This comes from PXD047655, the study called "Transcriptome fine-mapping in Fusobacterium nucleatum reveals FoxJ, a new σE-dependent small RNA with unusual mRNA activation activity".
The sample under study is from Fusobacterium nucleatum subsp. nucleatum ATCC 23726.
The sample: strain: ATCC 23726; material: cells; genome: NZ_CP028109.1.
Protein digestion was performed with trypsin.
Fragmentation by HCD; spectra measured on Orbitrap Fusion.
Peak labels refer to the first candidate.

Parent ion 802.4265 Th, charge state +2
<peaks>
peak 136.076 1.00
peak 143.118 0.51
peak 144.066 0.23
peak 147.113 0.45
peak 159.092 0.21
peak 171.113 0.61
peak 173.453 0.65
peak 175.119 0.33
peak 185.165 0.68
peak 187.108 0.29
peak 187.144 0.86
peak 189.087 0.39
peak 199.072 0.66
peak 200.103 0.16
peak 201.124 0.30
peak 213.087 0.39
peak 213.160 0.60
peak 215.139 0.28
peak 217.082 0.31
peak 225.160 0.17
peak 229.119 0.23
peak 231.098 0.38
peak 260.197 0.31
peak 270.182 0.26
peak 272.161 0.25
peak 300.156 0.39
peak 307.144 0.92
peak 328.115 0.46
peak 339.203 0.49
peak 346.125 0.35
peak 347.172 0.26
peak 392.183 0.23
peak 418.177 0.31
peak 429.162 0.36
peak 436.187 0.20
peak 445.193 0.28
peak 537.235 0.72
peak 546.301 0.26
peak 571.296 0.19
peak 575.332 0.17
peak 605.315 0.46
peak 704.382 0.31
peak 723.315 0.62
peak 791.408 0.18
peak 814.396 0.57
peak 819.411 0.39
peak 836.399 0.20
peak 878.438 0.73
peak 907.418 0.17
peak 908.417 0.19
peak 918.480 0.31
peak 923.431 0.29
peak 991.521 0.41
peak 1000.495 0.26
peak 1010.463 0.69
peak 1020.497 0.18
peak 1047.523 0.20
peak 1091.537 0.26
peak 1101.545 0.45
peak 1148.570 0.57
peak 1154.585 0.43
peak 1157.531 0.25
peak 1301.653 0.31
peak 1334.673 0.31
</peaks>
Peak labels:
- a2, 143.12
- y1, 147.11
- b2, 171.11
- y2, 260.20
- b3, 270.18
- internal-TED-H2O, 328.12
- b4-H2O, 339.20
- internal-TED, 346.13
- internal-TEVD, 445.19
- y5, 605.32
- y6, 704.38
- y7, 819.41
- y8, 918.48
- y9, 1047.52
- y10, 1148.57
- y12, 1334.67
Rank 1: GLVSVTEVDVTEDLK, very strong, 99%
Mods: none; Elemental formula: C69H118N16O27; Calculated monoisotopic mass: 1602.8352 Da; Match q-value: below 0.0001; Source protein: Ribosome-binding factor A (rbfA, Q8RHJ7); Precursor neutral mass: 1602.838 Da; Stretches of unproven order: G1-L2, S4-V5, T11-D13